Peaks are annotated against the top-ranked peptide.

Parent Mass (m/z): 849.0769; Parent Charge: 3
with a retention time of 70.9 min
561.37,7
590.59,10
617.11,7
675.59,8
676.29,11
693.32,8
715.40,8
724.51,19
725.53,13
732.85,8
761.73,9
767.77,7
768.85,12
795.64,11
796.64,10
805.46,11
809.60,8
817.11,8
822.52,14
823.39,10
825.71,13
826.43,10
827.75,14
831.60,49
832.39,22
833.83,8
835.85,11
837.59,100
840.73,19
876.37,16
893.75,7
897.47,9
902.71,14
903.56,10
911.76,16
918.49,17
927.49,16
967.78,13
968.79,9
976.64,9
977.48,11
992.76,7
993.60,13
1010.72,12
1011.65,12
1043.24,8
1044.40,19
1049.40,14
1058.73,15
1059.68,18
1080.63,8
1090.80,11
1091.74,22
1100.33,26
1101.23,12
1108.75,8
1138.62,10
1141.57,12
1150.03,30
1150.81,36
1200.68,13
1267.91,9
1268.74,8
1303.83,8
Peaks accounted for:
561.37,y5
676.29,b6-NH3
693.32,b6
724.51,y6
732.85,b13++
795.64,y7
825.71,b15++
976.64,y18++
977.48,b8-NH3
1010.72,y9
1108.75,y20++
1138.62,y11
Best candidate: NNTTYVDWNAVEGANTAYTLVTK, probability 0.90
Elemental formula: C112H169N29O39 | Calculated mass: 2544.2132 Da | Mass error: -1.7 ppm | Matched intensity: 14% | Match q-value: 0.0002 | From protein: Transglutaminase-like domain-containing protein (CD630_30430, Q184N0) | Protein positions: 93-115 | Species: Clostridioides difficile | Observed mass: 2544.209 Da | Order not shown by the fragments: N1-T3, T4-Y5, D7-E12, T19-K23

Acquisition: The sample material stems from Clostridioides difficile 630. Experimental condition: strain: 630Δerm; material: cells; extract: cytosolic protein fraction; medium: brain heart infusion (BHI) complex medium; time: late exponential phase; internal standard: 15N-labelled cells grown on 15N-CDCM. Proteins were cut into peptides with trypsin. The peptide ions were fragmented by CID; the mass spectrometer was LTQ Orbitrap Velos. MS2 resolution: low (0.5 m/z tolerance).